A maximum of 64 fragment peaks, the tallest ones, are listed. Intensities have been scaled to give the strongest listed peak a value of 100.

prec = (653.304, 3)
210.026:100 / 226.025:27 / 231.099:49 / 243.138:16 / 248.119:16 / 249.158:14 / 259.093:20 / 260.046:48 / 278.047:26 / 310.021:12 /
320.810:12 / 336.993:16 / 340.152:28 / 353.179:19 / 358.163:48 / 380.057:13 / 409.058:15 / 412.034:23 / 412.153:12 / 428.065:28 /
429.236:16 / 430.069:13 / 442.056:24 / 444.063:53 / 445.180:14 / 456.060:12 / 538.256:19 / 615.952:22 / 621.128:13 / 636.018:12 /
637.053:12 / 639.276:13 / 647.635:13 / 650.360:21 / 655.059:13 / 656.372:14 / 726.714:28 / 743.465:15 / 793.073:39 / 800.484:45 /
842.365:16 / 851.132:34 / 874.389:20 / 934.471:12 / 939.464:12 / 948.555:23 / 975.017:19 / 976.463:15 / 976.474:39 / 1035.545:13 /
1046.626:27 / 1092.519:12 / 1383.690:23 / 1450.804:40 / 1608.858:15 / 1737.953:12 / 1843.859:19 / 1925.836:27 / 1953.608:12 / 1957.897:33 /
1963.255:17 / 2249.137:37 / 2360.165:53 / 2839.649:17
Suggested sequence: NPGDSSNSFLSFDEWKK - 0.60 / another sequence or form - 0.40
Fragment ions: {"y5(2+)": 353.179, "precursor-NH3(3+)": 647.635, "y7": 939.464, "y16": 1843.859, "precursor": 1957.897}

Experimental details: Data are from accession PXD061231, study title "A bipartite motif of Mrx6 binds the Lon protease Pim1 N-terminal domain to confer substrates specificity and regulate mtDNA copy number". The sample material stems from Saccharomyces cerevisiae. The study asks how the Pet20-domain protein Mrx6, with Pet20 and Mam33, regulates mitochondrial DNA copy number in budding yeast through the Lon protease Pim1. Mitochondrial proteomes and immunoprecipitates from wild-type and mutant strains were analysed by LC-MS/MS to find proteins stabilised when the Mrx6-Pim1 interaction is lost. Sample details: material: mitochondria. Enzyme used for proteolysis: trypsin. Acquired on impact II. Charge deconvolution was applied to those fragments whose charge was readable.